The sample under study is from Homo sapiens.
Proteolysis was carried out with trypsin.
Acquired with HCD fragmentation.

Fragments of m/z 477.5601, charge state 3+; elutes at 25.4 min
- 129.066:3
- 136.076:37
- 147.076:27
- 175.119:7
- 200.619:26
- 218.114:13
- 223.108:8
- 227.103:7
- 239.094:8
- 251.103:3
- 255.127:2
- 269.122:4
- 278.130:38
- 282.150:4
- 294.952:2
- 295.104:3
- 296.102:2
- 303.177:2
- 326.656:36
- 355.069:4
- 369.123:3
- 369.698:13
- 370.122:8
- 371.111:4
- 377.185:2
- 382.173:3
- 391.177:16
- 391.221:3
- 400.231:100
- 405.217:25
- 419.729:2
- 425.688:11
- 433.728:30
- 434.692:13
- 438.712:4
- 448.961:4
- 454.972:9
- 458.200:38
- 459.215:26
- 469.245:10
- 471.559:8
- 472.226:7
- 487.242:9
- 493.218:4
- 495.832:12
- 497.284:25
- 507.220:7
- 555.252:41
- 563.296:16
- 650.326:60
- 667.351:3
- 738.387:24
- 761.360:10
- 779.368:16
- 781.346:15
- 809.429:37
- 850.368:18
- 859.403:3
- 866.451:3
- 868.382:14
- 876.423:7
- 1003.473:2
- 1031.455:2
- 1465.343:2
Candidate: GRDEPPESYPQR
Certainty: confident, 99%
Modified residues: none | Chemical formula: C60H91N19O22 | Calculated mass: 1429.6586 Da | Precursor error: -0.1 ppm | Intensity explained: 64% | Protein's organism: Homo sapiens | Observed mass: 1429.658 Da | Order not fixed by the main ion series: G1-E4
Matched peaks: 175.119 (y1 +R), 303.177 (y2 +Q), 400.231 (y3 +P), 200.619 (y3++), 563.296 (y4 +Y), 282.150 (y4++), 650.326 (y5 +S), 779.368 (y6 +E), 876.423 (y7 +P), 438.712 (y7++), 487.242 (y8++ +P), 458.200 (b4), 555.252 (b5 +P), 278.130 (b5++), 326.656 (b6++ +P), 781.346 (b7 +E), 391.177 (b7++), 868.382 (b8 +S), 434.692 (b8++), 761.360 (y6-H2O), 269.122 (b5-H2O++), 382.173 (b7-H2O++), 850.368 (b8-H2O), 425.688 (b8-H2O++), 507.220 (b9-H2O++), 471.559 (precursor-H2O+++), 223.108 (internal-SY-CO), 227.103 (internal-EP), 251.103 (internal-SY), 136.076 (immonium Y)